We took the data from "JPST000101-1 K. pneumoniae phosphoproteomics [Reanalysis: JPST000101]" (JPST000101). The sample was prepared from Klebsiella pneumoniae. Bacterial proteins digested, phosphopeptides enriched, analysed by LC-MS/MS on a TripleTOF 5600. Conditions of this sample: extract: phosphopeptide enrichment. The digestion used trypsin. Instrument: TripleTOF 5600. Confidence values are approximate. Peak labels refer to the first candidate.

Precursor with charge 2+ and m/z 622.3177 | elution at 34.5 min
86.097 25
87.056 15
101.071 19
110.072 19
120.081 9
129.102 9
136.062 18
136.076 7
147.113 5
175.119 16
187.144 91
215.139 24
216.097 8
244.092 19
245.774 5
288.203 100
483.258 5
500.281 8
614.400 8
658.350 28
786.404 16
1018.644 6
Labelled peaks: 175.119 y1 +R | 288.203 y2 +I | 500.281 y4 +PD | 658.350 y6 +GT | 786.404 y7 +Q | 215.139 b2 +TL | 483.258 y4-NH3 | 187.144 a2 | 216.097 int(NE-CO) | 244.092 int(NE) | 86.097 immonium L/I | 87.056 immonium N | 101.071 immonium Q
Call: TLNEQGTPDIR (almost certain)
Intensity explained: 81% | Backbone bonds with an ion: 6 of 10 | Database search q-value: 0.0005